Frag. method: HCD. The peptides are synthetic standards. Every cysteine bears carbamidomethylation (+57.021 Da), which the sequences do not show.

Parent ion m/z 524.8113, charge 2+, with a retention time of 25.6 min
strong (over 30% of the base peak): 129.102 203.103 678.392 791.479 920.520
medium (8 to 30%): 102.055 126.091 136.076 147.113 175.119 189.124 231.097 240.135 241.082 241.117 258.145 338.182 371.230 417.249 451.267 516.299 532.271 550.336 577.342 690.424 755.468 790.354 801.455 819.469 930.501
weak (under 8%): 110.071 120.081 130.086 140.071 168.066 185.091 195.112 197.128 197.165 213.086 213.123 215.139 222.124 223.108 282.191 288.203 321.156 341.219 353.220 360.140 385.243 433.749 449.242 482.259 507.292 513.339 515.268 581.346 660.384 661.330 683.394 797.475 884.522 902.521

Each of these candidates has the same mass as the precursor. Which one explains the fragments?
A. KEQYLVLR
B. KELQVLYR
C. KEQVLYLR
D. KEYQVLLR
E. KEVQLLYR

Best fit: B
Matched b and y ion counts: 5 for A, 9 for B, 6 for C, 5 for D and 6 for E.

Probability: 99%
Fragment ions: imm. E at 102.055 | imm. Y at 136.076 | y1 at 175.119 | b2-H2O at 240.135 | b2-NH3 at 241.117 | b2 at 258.145 | y2-NH3 at 321.156 | y2 at 338.182 | int(LQV) at 341.219 | b3-H2O at 353.220 | b3 at 371.230 | y3 at 451.267 | b4-NH3 at 482.259 | prec-NH3^2 at 516.299 | y4 at 550.336 | y5 at 678.392 | y6 at 791.479 | y7 at 920.520